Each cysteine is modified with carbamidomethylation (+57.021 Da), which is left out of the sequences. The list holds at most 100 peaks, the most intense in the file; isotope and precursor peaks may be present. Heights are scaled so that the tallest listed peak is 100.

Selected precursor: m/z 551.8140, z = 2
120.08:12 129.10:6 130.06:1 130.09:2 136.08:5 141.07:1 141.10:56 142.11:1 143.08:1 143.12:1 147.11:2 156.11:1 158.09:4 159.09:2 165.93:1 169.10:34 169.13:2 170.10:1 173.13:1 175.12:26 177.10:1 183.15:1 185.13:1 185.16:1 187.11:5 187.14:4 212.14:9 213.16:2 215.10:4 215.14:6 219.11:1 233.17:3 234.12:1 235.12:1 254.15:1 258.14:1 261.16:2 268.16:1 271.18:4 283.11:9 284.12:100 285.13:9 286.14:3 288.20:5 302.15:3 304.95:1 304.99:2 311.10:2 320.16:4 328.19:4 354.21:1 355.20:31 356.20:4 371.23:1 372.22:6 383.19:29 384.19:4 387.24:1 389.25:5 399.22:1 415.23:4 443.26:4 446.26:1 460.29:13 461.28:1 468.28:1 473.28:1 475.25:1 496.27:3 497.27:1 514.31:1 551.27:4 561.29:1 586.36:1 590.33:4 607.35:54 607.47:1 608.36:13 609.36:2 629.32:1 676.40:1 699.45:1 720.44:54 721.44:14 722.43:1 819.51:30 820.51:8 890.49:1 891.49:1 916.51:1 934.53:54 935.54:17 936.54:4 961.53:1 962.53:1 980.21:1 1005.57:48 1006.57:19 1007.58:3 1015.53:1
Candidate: PADVIFATIR (almost certain)
Mods: none
Molecular formula: C51H83N13O14
Explained intensity: 89%
Backbone bonds with an ion: 9 of 9
Species: Mus musculus
Observed mass: 1101.613 Da
Fragment annotation: 284.12 -> b(3), 141.10 -> a(2), 934.53 -> y(8), 607.35 -> y(5), 720.44 -> y(6), 1005.57 -> y(9), 169.10 -> b(2), 355.20 -> a(4), 819.51 -> y(7), 383.19 -> b(4), 175.12 -> y(1), 1006.57 -> y(9) 13C, 935.54 -> y(8) 13C, 721.44 -> y(6) 13C, 460.29 -> y(4), 608.36 -> y(5) 13C, 120.08 -> immonium F, 285.13 -> b(3) 13C, 820.51 -> y(7) 13C, 215.14 -> int TI, 372.22 -> y(3)-NH3, 187.11 -> int DV-CO, 389.25 -> y(3), 288.20 -> y(2), 158.09 -> y(1)-NH3, 187.14 -> int TI-CO, 936.54 -> y(8) 13C2, 271.18 -> y(2)-NH3, 356.20 -> a(4) 13C, 384.19 -> b(4) 13C, 320.16 -> int FAT, 328.19 -> int DVI, 215.10 -> int DV, 443.26 -> y(4)-NH3, 590.33 -> y(5)-NH3, 1007.58 -> y(9) 13C2, 286.14 -> int ADV, 302.15 -> int FAT-H2O, 233.17 -> int IF-CO, 496.27 -> b(5), 261.16 -> int IF, 609.36 -> y(5) 13C2, 213.16 -> int VI, 185.16 -> int VI-CO, 142.11 -> a(2) 13C, 468.28 -> a(5), 170.10 -> b(2) 13C, 399.22 -> int ADVI, 497.27 -> b(5) 13C, 219.11 -> int FA

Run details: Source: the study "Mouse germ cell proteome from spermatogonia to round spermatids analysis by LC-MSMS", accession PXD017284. The sample was taken from Mus musculus. Recorded for this sample: material: male germ cells; fraction: fraction 5. Digested with trypsin. Data were collected with HCD fragmentation on Q Exactive HF.